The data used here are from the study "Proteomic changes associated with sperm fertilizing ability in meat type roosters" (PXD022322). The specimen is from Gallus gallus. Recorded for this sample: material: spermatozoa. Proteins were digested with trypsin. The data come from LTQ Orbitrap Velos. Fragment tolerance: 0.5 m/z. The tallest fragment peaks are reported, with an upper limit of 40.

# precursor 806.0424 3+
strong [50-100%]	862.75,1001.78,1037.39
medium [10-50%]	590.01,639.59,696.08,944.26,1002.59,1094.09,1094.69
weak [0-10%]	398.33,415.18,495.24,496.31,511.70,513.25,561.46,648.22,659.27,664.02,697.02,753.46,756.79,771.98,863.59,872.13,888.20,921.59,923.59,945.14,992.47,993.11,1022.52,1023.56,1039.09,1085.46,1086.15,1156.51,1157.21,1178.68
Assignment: DNNADYFWLVGVTSWGKGC(pam)GR
Posterior probability: 65%
Neutral mass: 2415.105 Da
Labelled peaks: y9 (1022.52); y10^2 (561.46); y11 (1178.68); y11^2 (590.01); y13^2 (696.08); y15^2 (862.75); y16^2 (944.26); y17^2 (1001.78); y18^2 (1037.39); y19^2 (1094.09); b4 (415.18); b5-NH3 (513.25); y12^2 or b11-H2O^2 (639.59); y9 iso1 (1023.56)